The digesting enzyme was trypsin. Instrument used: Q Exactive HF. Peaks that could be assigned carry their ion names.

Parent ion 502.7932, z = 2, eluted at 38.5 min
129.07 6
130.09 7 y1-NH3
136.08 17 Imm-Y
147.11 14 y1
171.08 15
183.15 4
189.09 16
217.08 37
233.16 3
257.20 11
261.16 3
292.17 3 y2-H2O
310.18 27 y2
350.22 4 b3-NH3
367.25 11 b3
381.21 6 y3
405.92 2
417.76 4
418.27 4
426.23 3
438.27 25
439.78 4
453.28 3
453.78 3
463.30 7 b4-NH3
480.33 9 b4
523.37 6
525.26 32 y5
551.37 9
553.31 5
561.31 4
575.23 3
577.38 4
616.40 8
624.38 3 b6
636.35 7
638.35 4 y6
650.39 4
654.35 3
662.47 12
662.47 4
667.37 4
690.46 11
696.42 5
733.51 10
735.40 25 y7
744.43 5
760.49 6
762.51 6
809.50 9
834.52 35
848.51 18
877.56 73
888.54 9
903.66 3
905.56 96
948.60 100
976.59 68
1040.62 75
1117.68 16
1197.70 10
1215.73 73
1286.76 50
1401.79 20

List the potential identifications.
{"RLPISGAYK": 0.90}